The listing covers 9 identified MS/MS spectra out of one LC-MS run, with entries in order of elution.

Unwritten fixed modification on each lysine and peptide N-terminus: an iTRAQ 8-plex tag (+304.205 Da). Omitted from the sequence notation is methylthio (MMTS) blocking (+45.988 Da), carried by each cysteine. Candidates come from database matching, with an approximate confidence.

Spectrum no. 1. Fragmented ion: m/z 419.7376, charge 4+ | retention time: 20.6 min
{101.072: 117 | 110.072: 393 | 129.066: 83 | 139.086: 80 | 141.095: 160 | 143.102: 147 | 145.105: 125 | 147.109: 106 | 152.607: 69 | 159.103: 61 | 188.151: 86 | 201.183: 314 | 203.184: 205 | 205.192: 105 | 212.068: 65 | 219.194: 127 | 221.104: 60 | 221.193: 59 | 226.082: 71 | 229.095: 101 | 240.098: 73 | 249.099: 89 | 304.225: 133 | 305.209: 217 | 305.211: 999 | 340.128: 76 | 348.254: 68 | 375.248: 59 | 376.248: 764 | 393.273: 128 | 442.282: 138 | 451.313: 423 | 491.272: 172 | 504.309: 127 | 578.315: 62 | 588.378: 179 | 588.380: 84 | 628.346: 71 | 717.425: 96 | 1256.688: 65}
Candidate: AQQNNVEHK
Match confidence: firm
Competing matches: none found
Precursor error: -3.0 ppm
Share of listed intensity explained: 49%
Protein: Small ribosomal subunit protein eS7 (RPS7, P62081)
Taxon: Homo sapiens
Order taken from the database: Q3-V6
Peak assignments:
101.072 immonium Q
110.072 immonium H
305.211 intact tag
348.254 a1
376.248 b1
451.313 y1
504.309 b2
578.315 y7-NH3++
588.378 y2
717.425 y3

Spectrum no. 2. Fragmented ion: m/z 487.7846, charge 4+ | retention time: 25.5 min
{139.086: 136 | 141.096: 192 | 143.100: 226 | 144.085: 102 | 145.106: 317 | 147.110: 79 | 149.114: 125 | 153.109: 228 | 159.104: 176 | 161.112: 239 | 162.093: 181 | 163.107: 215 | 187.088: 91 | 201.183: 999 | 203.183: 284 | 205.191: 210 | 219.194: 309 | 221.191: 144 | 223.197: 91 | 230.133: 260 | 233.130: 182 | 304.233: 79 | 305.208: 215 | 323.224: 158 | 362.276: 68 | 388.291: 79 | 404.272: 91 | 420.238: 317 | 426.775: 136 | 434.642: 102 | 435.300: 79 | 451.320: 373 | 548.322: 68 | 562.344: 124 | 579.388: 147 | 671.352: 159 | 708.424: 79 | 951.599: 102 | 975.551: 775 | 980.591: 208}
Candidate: DKQPYEQK
Match confidence: firm
Competing matches: none found
Precursor error: -5.2 ppm
Share of listed intensity explained: 17%
Protein: High mobility group protein B2 (HMGB2, P26583)
Taxon: Homo sapiens
Order taken from the database: P4-Y5
Peak assignments:
420.238 b1
426.775 b2++
451.320 y1
562.344 y2-NH3
579.388 y2
708.424 y3
980.591 b3

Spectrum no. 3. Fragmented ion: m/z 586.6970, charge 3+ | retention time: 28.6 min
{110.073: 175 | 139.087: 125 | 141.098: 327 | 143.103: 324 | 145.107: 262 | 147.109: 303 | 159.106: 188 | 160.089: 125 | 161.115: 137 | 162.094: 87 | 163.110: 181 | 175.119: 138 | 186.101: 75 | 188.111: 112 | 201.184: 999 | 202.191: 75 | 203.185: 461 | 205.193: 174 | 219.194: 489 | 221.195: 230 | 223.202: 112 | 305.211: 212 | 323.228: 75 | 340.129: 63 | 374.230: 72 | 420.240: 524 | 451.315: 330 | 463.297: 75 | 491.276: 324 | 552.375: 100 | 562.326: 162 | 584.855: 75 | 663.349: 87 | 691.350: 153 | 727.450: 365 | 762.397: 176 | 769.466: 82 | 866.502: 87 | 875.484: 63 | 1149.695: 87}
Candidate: DAAEAIKK
Match confidence: firm
Competing matches: none found
Precursor error: -7.0 ppm
Share of listed intensity explained: 22%
Protein: Isocitrate dehydrogenase [NADP] cytoplasmic (IDH1, O75874)
Taxon: Homo sapiens
Order taken from the database: A3-E4
Peak assignments:
305.211 intact tag
420.240 b1
451.315 y1
491.276 b2
691.350 b4
762.397 b5
875.484 b6

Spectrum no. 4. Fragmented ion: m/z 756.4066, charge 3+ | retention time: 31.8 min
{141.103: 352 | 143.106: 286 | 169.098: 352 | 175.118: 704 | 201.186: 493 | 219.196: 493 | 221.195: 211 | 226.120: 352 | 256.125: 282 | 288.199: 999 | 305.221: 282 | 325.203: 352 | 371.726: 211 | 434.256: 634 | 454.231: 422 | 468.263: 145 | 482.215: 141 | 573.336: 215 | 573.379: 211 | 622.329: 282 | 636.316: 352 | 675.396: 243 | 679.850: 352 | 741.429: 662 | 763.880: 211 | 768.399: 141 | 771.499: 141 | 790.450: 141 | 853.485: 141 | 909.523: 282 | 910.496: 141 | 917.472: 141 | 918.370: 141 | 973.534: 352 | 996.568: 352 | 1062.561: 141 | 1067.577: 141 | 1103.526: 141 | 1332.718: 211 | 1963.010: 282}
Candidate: EESREPAPASPAPAGVEIR
Match confidence: good
Competing matches: none found
Precursor error: +5.3 ppm
Share of listed intensity explained: 51%
Protein: Isoform LCRMP-4 of Dihydropyrimidinase-related protein 3 (DPYSL3, Q14195-2)
Taxon: Homo sapiens
Order taken from the database: E2-E5, P6-P8, A9-S10, P11-A12, P13-A14, G15-E17
Peak assignments:
141.103 int. PA-CO
169.098 int. PA
175.118 y1
288.199 y2
434.256 b1
454.231 int. PAGVE
573.336 y5
622.329 a3
679.850 b10++
741.429 y7
763.880 b12++
909.523 y9
917.472 y18++
1067.577 y11
1332.718 y14
1963.010 b17-NH3

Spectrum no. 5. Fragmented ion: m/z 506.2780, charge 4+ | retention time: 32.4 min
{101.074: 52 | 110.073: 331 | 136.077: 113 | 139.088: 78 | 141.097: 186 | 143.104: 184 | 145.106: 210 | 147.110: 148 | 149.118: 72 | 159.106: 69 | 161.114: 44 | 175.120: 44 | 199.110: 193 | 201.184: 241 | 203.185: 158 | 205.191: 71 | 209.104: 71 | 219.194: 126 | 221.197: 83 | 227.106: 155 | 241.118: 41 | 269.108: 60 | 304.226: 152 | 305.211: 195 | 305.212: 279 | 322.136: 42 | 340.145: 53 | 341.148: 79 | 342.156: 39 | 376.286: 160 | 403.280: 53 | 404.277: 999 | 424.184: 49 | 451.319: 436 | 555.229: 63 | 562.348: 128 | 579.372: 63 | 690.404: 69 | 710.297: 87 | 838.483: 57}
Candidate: VPENTMHAMQQK
Match confidence: good
Competing matches: none found
Precursor error: +8.9 ppm
Share of listed intensity explained: 48%
Protein: Alpha-actinin-1 (ACTN1, P12814)
Taxon: Homo sapiens
Order taken from the database: P2-A8, M9-Q10
Peak assignments:
110.073 immonium H
305.212 intact tag
340.145 int. MHA
341.148 int. PEN
376.286 a1
404.277 b1
451.319 y1
562.348 y2-NH3
579.372 y2
690.404 y3-NH3
710.297 int. PENTMH
838.483 y4

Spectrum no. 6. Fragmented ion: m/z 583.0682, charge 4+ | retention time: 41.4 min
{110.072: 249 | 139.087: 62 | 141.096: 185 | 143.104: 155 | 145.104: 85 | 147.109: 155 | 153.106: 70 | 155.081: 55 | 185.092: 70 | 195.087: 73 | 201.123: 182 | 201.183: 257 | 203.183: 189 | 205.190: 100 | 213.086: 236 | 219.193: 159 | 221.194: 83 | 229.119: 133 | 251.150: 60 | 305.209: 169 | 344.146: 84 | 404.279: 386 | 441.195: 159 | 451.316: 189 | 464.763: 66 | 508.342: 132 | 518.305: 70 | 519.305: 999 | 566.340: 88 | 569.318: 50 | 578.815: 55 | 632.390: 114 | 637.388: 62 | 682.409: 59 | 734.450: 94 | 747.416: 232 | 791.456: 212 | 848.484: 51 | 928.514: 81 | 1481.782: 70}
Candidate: VDIDTPDIDIHGPEGK
Match confidence: firm
Competing matches: none found
Precursor error: +0.6 ppm
Share of listed intensity explained: 68%
Protein: Neuroblast differentiation-associated protein AHNAK (AHNAK, Q09666)
Taxon: Homo sapiens
Order taken from the database: P6-I8, D9-I10, G12-P13
Peak assignments:
110.072 immonium H
155.081 int. GP
185.092 int. PD-CO
195.087 int. HG
201.123 int. DI-CO
213.086 int. PD
229.119 int. DI
251.150 int. IH
305.209 intact tag
344.146 int. DID
404.279 b1
441.195 int. PDID
451.316 y1
464.763 y6++
508.342 y2
519.305 b2
578.815 y8++
632.390 b3
637.388 y3
747.416 b4
791.456 y5
928.514 y6
1481.782 y11

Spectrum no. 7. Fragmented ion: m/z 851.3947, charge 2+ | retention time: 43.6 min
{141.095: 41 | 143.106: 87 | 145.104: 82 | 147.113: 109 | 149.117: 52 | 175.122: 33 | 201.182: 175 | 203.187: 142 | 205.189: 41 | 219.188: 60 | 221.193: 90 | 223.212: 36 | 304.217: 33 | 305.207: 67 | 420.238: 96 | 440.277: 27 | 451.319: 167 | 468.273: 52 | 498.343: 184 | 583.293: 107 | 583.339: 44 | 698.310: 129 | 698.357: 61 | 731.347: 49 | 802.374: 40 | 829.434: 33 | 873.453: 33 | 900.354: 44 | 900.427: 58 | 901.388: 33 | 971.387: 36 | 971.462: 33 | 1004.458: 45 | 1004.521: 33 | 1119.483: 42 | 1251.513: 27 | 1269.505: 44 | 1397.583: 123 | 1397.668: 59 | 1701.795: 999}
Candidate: YDDMAACMK
Match confidence: good
Competing matches: none found
Precursor error: -6.3 ppm
Share of listed intensity explained: 21%
Protein: 14-3-3 protein zeta/delta (YWHAZ, P63104)
Taxon: Homo sapiens
Order taken from the database: M4-A5, C7-M8
Peak assignments:
305.207 intact tag
440.277 a1
451.319 y1
468.273 b1
583.293 b2
698.310 b3
731.347 y3
802.374 y4
971.462 b6
1004.458 y6
1119.483 y7

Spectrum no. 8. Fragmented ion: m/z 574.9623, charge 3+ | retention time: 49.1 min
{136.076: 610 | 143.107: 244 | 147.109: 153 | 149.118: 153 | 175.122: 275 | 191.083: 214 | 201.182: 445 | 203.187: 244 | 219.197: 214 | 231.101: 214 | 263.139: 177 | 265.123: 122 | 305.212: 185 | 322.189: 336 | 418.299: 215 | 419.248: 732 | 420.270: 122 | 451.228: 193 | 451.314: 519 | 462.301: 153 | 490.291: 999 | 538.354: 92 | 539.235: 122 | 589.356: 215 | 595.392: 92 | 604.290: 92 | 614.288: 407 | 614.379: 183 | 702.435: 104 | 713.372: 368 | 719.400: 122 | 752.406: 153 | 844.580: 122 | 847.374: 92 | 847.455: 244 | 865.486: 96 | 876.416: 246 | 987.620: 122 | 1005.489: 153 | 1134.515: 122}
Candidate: NAVEEYVYEFR
Match confidence: firm
Competing matches: none found
Precursor error: +4.8 ppm
Share of listed intensity explained: 54%
Protein: Heat shock protein 105 kDa (HSPH1, Q92598)
Taxon: Homo sapiens
Order taken from the database: none
Peak assignments:
136.076 immonium Y
175.122 y1
263.139 int. YV
305.212 intact tag
322.189 y2
419.248 b1
451.228 y3
462.301 a2
490.291 b2
589.356 b3
614.288 y4
713.372 y5
847.455 b5
876.416 y6
1134.515 y8

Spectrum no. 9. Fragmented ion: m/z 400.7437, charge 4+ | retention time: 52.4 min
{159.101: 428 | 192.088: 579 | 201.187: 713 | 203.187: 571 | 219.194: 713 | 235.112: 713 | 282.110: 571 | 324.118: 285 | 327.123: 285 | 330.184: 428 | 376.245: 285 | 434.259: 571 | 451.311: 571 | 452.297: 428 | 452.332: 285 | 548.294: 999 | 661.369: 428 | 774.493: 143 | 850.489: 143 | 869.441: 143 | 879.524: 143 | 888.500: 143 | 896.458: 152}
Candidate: ENLLDFIK
Match confidence: good
Competing matches: none found
Precursor error: -2.3 ppm
Share of listed intensity explained: 26%
Protein: Protein disulfide-isomerase (P4HB, P07237)
Taxon: Homo sapiens
Order taken from the database: L4-I7
Peak assignments:
434.259 b1
451.311 y1
548.294 b2
661.369 b3

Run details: Sample source (organism): Homo sapiens. The study examines how the proteome of the human lung adenocarcinoma cell line Calu-3 changes on SARS-CoV-2 infection. Infection was done with and without calpeptin, a cysteine protease inhibitor that acts on the viral protease Mpro and on host cathepsin L and calpain. Each sample was fractionated, apparently by cation exchange, and the fractions were analysed by LC-MS/MS. Sample details: strain: Calu-3; material: cells. Proteolytic enzyme: trypsin. The instrument in this experiment was TripleTOF 5600.